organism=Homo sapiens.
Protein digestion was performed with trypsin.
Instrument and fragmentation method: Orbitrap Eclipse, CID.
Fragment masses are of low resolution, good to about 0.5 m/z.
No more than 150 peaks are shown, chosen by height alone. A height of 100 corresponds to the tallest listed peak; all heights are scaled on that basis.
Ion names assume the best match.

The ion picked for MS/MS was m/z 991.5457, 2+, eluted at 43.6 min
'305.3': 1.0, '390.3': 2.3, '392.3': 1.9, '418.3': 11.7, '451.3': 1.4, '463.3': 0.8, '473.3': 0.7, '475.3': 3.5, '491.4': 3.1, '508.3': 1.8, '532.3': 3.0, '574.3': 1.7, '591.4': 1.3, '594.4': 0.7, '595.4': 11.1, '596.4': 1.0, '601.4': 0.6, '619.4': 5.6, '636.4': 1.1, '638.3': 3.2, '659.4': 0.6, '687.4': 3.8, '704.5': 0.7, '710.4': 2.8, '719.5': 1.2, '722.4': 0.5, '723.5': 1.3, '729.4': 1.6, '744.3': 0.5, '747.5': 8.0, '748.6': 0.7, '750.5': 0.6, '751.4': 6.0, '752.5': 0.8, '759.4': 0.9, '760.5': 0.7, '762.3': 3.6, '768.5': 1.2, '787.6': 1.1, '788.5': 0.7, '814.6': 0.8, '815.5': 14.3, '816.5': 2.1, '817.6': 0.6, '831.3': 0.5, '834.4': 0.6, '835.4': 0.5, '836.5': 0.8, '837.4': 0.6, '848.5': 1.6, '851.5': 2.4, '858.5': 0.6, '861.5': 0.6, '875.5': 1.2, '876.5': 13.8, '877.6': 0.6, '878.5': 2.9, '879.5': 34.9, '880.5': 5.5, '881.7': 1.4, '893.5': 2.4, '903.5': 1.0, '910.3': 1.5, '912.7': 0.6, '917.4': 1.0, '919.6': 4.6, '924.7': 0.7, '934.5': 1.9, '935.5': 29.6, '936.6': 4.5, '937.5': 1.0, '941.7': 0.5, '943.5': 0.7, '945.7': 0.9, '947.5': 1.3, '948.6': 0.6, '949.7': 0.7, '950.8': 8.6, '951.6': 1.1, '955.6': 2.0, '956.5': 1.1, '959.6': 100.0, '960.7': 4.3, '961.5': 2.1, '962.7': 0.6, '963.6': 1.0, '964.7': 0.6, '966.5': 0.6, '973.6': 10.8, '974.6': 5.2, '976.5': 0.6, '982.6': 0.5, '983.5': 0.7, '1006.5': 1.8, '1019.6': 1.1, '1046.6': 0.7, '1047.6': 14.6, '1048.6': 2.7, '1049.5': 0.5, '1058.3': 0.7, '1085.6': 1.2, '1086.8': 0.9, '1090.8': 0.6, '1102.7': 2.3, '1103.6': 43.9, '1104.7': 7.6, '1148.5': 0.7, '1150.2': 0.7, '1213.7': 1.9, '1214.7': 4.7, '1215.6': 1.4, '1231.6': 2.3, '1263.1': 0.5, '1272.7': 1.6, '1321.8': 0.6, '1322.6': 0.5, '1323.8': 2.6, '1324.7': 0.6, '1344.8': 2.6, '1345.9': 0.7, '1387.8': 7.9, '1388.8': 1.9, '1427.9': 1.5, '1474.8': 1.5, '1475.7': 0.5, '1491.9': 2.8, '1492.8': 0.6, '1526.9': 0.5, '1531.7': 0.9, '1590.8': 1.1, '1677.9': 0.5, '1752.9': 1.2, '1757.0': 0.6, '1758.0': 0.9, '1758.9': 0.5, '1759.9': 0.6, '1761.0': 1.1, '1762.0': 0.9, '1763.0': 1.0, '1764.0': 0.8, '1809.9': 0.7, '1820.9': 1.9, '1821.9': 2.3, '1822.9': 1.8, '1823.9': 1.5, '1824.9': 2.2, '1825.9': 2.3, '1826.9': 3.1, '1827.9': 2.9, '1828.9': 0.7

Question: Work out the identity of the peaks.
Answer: 595.4 (y3), 596.4 (y3+i), 638.3 (b3), 710.4 (y4), 751.4 (b4), 752.5 (b4+i), 851.5 (a5), 879.5 (b5), 880.5 (b5+i), 935.5 (y6), 936.6 (y6+i), 959.6 (b6-17), 960.7 (b6-17+i), 1047.6 (b7), 1048.6 (b7+i), 1103.6 (y8), 1104.7 (y8+i), 1214.7 (y9-17), 1215.6 (y9-17+i), 1231.6 (y9), 1344.8 (y10), 1345.9 (y10+i), 1387.8 (b10), 1388.8 (b10+i), 1491.9 (y11), 1492.8 (y11+i)

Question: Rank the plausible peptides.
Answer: {"[TMTpro]-SVM[Oxidation]LQPAPQDSGK[TMTpro]": "99%"}

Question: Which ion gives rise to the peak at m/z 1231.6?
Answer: The ion at m/z 1231.6 is y9, corresponding to the last 9 residues (QPAPQDSGK), charge 1+.